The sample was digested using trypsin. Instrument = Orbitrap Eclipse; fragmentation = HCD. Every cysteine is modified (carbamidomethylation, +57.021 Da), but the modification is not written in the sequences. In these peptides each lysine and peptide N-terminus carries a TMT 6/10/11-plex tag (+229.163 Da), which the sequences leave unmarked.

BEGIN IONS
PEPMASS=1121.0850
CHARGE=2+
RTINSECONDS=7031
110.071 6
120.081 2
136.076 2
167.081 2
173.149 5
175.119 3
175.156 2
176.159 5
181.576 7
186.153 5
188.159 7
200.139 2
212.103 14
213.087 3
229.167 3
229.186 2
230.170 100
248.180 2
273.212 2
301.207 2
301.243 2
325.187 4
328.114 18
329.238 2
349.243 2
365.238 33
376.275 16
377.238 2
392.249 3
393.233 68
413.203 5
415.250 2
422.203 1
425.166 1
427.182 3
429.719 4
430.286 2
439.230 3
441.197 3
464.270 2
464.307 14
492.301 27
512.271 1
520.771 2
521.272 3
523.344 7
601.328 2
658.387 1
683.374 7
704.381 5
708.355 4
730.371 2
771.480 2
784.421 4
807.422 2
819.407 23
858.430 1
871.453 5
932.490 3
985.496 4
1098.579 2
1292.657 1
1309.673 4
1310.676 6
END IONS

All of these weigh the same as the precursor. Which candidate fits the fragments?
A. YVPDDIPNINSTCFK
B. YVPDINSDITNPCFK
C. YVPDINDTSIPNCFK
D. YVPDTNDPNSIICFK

Choice A (YVPDDIPNINSTCFK). Series b and y, matched ions: 13 for A, 7 for B, 7 for C and 6 for D.

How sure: almost certain
Fragment annotation:
mz,ion
120.081,immonium F
136.076,immonium Y
212.103,internal-PN
213.087,internal-PD
230.170,intact tag
325.187,internal-IPN
328.114,internal-PDD
365.238,a1
376.275,y1
393.233,b1
427.182,internal-VPDD
439.230,internal-PNIN
441.197,internal-PDDI
464.307,a2
492.301,b2
523.344,y2
683.374,y3
704.381,b4
784.421,y4
819.407,b5
871.453,y5
932.490,b6
985.496,y6
1098.579,y7
1292.657,y9-17
1309.673,y9
1310.676,y9 iso1